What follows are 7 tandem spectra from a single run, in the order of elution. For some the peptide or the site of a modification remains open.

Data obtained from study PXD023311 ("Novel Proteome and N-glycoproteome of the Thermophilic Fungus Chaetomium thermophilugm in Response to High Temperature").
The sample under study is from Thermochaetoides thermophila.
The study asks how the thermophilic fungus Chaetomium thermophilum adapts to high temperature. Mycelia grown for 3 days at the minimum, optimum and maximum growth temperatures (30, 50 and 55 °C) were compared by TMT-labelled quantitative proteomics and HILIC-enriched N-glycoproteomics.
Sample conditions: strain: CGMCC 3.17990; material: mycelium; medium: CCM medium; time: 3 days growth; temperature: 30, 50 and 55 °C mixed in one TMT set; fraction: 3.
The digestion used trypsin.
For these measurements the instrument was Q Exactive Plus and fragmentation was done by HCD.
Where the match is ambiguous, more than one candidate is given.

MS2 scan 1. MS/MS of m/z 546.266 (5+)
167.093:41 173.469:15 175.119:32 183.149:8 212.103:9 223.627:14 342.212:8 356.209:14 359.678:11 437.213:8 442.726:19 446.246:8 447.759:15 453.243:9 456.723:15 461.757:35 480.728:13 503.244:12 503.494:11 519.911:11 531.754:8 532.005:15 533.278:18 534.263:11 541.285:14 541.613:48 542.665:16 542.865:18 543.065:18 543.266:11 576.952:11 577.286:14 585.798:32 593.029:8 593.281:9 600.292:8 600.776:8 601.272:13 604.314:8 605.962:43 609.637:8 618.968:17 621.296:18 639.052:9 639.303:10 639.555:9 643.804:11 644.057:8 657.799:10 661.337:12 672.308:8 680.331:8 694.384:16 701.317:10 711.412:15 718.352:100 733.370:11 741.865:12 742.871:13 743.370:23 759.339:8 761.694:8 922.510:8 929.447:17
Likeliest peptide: [TMT6plex]-ESSAGGH[Carbamidomethyl]SSNNSRPISPSAGDRDR
How sure: highly likely, 90%
Matched intensity: 49%
Peaks accounted for: b6 = 718.35 | y17^3+ = 605.96 | y1 = 175.12 | y11^2+ = 585.80 | precursor-NH3^5+ iso1 = 543.07 | precursor-NH3^5+ = 542.87 | b3 = 533.28 | b16^3+ = 618.97 | precursor-H2O^5+ = 542.67 | b7^2+ = 456.72 | y11-NH3^2+ = 577.29 | y3^2+ = 223.63 | y5-NH3 = 601.27 | y9^2+ = 480.73 | b5 = 661.34 | b13^3+ = 519.91 | y4-H2O = 543.27 | y16^3+ = 576.95 | b12^2+ = 701.32 | b11^2+ = 657.80 | b4 = 604.31 | b10^2+ = 600.78 | y5-H2O = 600.29 | b18^3+ = 680.33 | y6-NH3 = 672.31 | b2 = 446.25 | y8^2+ = 437.21 | y7-NH3 = 759.34

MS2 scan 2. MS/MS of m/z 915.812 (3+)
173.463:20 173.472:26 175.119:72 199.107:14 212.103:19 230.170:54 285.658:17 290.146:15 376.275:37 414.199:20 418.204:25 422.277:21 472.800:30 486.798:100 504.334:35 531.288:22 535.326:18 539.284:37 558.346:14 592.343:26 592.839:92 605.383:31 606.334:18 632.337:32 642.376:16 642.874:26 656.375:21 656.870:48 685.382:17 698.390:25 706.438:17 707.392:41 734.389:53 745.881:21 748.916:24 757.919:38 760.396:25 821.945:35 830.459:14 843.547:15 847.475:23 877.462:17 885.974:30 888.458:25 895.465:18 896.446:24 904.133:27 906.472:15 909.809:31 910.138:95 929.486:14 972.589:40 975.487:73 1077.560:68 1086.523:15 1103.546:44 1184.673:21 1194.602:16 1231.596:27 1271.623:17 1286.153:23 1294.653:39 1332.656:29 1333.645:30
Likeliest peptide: [TMT6plex]-QK[TMT6plex]QEPN[Deamidated]QTTQQSQQTLQDR
How sure: almost certain, 98%
Matched intensity: 60%
Peaks accounted for: b4^2+ = 486.80 | precursor-NH3^3+ = 910.14 | b6^2+ = 592.84 | y8 = 975.49 | y1 = 175.12 | tag ion = 230.17 | b7^2+ = 656.87 | y9 = 1103.55 | b8^2+ = 707.39 | b4 = 972.59 | b9^2+ = 757.92 | b10^2+ = 821.95 | y5 = 632.34 | precursor-H2O^3+ = 909.81 | b11^2+ = 885.97 | y11 = 1332.66 | y10 = 1231.60 | y6 = 760.40 | b8-H2O^2+ = 698.39 | y3 = 418.20 | y7 = 888.46 | b9-H2O^2+ = 748.92 | b18^2+ = 1286.15 | y4 = 531.29 | b3^2+ = 422.28 | b6 = 1184.67 | b5^2+ = 535.33 | b11-NH3^2+ = 877.46 | y18^2+ = 1194.60 | b3 = 843.55 | y2 = 290.15 | y9-NH3 = 1086.52 | b12^2+ = 929.49

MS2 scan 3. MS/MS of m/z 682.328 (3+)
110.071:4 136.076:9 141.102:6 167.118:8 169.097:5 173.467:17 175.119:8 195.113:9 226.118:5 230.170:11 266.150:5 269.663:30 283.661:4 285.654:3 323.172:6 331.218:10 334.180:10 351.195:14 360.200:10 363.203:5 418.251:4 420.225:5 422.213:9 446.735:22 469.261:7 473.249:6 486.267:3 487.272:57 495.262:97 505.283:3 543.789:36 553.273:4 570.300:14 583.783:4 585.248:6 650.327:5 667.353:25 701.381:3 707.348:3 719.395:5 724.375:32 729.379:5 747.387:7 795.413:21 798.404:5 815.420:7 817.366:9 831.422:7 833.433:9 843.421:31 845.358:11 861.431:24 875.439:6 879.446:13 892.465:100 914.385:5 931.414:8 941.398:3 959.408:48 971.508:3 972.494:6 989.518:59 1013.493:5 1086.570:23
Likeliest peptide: [TMT6plex]-TSS[Phospho]PYNPPPAGPPPSNR
How sure: almost certain, 98%
Matched intensity: 79%
Peaks accounted for: y9 = 892.47 | y10^2+ = 495.26 | y10 = 989.52 | b3-H3PO4 = 487.27 | b6 = 959.41 | y11^2+ = 543.79 | y7 = 724.38 | y6 = 667.35 | b6-H3PO4 = 861.43 | y11 = 1086.57 | y9^2+ = 446.74 | y8 = 795.41 | y5 = 570.30 | tag ion = 230.17 | b5 = 845.36 | y6^2+ = 334.18 | b1 = 331.22 | a5 = 817.37 | immonium Y = 136.08 | int. PP = 195.11 | int. PP-CO = 167.12 | y1 = 175.12 | a6 = 931.41 | b5-H3PO4 = 747.39 | int. PPAG = 323.17 | y4 = 473.25 | y9-NH3 = 875.44 | y10-NH3 = 972.49 | b3 = 585.25 | int. PA-CO = 141.10 | int. PPPAG = 420.23 | int. PA = 169.10 | int. PPPA = 363.20 | y6-NH3 = 650.33 | int. PAG = 226.12 | int. PPA = 266.15 | b2 = 418.25 | y5-NH3 = 553.27 | y10-H2O = 971.51 | b6-H2O = 941.40 | y5^2+ = 285.65 | y7-NH3 = 707.35

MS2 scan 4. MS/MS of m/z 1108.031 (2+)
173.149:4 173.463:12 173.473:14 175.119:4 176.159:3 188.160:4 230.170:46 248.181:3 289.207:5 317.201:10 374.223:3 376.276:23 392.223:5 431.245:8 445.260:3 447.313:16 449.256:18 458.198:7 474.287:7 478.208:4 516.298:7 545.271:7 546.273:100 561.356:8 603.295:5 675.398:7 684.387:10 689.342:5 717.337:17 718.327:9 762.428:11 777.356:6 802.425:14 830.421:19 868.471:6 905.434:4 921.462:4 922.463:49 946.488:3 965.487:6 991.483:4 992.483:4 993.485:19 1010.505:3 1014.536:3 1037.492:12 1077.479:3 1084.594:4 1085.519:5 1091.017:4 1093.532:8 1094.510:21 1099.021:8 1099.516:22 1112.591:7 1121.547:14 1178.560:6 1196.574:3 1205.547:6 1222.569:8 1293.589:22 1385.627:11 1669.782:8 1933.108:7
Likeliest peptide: [TMT6plex]-SGGN[Deamidated]GNIYQGN[Deamidated]C[Carbamidomethyl]SNNAK[TMT6plex]
How sure: almost certain, 99%
Matched intensity: 73%
Peaks accounted for: b4 = 546.27 | y6 = 922.46 | tag ion = 230.17 | y1 = 376.28 | b11 = 1293.59 | precursor-NH3^2+ = 1099.52 | y8 = 1094.51 | b7 = 830.42 | b8 = 993.49 | b6 = 717.34 | y2 = 447.31 | a7 = 802.43 | b9 = 1121.55 | y7 = 1037.49 | y5 = 762.43 | y10 = 1385.63 | b1 = 317.20 | y13 = 1669.78 | precursor-H2O^2+ = 1099.02 | b3 = 431.25 | y3 = 561.36 | y9 = 1222.57 | y4 = 675.40 | a8 = 965.49 | y9-NH3 = 1205.55 | b10 = 1178.56 | a6 = 689.34 | a1 = 289.21 | b5 = 603.30 | y6-NH3 = 905.43 | y8-NH3 = 1077.48 | b2 = 374.22

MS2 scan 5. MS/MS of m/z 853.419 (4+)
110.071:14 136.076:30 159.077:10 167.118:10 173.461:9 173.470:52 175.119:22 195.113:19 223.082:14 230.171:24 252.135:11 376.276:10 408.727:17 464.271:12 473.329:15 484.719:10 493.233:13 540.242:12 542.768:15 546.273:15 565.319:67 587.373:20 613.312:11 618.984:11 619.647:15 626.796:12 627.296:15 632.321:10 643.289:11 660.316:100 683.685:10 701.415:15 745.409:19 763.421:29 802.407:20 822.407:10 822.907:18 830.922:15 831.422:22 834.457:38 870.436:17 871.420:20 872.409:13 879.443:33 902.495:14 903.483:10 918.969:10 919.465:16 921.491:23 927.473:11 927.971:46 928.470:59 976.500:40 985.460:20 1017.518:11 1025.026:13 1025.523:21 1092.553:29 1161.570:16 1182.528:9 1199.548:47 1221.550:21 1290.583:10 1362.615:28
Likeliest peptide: [TMT6plex]-DSNNPNNVDYPPPPGPPPSHAN[Deamidated]SNNNK[TMT6plex]P
How sure: about even, 60%
Lower-ranked matches: [TMT6plex]-DSNNPNNVDYPPPPGPPPSHANSN[Deamidated]NNK[TMT6plex]P, less likely, 35%; [TMT6plex]-DSNNPNNVDYPPPPGPPPSHANSNN[Deamidated]NK[TMT6plex]P, less likely, 5%
Same sequence; the site is what is uncertain.
Peaks accounted for for the first candidate: b4 = 660.32 | y16^2+ iso1 = 928.47 | b9 = 1199.55 | y16^2+ = 927.97 | y17^2+ = 976.50 | y15^2+ = 879.44 | immonium Y = 136.08 | b10 = 1362.62 | tag ion = 230.17 | y14^2+ iso1 = 831.42 | y18^2+ iso1 = 1025.52 | b7 = 985.46 | y3 = 587.37 | y13^2+ = 802.41 | b6 = 871.42 | int. PP = 195.11 | y14-NH3^2+ iso1 = 822.91 | y15-H2O^2+ = 870.44 | y16-NH3^2+ = 919.47 | y2 = 473.33 | y14^2+ = 830.92 | b3 = 546.27 | y4 = 701.42 | immonium H = 110.07 | y6 = 902.50 | y18^2+ = 1025.03 | int. PNNVD = 540.24 | y16^3+ = 618.98 | y7 = 1017.52 | y9^2+ = 613.31 | int. PPG = 252.14 | b4-NH3 = 643.29 | a4 = 632.32 | y18^3+ = 683.69 | y14-NH3^2+ = 822.41 | int. PP-CO = 167.12 | y16-H2O^2+ = 918.97 | b9-NH3 = 1182.53

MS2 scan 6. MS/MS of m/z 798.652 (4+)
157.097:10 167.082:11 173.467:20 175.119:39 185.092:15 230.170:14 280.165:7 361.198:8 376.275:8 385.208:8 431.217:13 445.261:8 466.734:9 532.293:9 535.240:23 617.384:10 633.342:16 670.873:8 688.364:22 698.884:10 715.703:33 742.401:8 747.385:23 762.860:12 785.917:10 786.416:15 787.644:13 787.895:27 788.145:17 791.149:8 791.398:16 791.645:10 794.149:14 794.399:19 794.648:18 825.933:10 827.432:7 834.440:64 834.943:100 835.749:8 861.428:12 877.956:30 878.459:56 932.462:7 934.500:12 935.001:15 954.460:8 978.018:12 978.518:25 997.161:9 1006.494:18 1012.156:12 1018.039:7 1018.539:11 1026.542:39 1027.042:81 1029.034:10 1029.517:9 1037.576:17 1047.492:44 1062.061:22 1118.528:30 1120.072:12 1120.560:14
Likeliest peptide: [TMT6plex]-TNSTNNADAPSLSPSSGPSTPLRPSSIER + a sodium ion in place of a proton (+21.982 Da) (site open)
How sure: highly likely, 90%
Peaks accounted for: y16^2+ iso1 = 834.94 | y20^2+ iso1 = 1027.04 | y16^2+ = 834.44 | y17^2+ iso1 = 878.46 | y1 = 175.12 | y20^2+ = 1026.54 | y17^2+ = 877.96 | y19^2+ iso1 = 978.52 | b5 = 747.39 | y6 = 688.36 | y21^2+ = 1062.06 | precursor-NH3^4+ = 794.40 | precursor-NH3^4+ iso1 = 794.65 | y9-NH3 = 1037.58 | b4 = 633.34 | y15^2+ iso1 = 786.42 | y18^2+ iso1 = 935.00 | tag ion = 230.17 | precursor-H2O^4+ = 794.15 | y18^2+ = 934.50 | b6 = 861.43 | y19^2+ = 978.02 | y15^2+ = 785.92 | y16-NH3^2+ = 825.93 | y13^2+ = 698.88 | b3 = 532.29 | b2 = 445.26 | y14^2+ = 742.40 | y28^3+ = 954.46 | int. PSLS = 385.21 | b7 = 932.46 | y7-NH3 = 827.43

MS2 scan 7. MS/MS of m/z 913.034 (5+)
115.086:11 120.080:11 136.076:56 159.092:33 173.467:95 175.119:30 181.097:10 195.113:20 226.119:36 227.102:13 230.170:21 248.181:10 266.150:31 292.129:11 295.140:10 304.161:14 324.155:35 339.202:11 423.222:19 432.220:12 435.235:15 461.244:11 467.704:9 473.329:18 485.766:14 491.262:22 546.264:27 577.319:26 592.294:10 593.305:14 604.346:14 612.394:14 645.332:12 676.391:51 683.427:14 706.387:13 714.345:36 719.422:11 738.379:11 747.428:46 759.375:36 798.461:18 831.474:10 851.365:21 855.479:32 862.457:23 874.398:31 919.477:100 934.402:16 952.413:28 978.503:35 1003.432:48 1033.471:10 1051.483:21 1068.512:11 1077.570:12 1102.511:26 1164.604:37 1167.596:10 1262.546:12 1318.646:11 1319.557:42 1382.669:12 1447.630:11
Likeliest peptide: [TMT6plex]-M[Oxidation]SIVAN[Deamidated]GPPEVYQPPAPQIGGLGDWEYQGC[Carbamidomethyl]VEDNVNQER isolated at M+1
How sure: highly likely, 85%
Matched intensity: 63%
Peaks accounted for: b7 = 919.48 | immonium Y = 136.08 | b4 = 676.39 | b5 = 747.43 | y11 = 1319.56 | int. PPEVYQ = 714.35 | int. QP = 226.12 | y6 = 759.38 | int. PPE = 324.16 | immonium W = 159.09 | b7-CH4SO = 855.48 | y7 = 874.40 | int. PPA = 266.15 | y1 = 175.12 | y4 = 546.26 | b3 = 577.32 | y9 = 1102.51 | b6 = 862.46 | int. PPAPQ = 491.26 | tag ion = 230.17 | int. PP = 195.11 | int. PPEV = 423.22 | b6-CH4SO = 798.46 | b4-CH4SO = 612.39 | b5-CH4SO = 683.43 | int. PPAPQI = 604.35 | y2 = 304.16 | int. PE = 227.10 | y5 = 645.33 | y3 = 432.22 | y10 = 1262.55 | y12 = 1447.63 | int. YQ = 292.13 | int. PQI = 339.20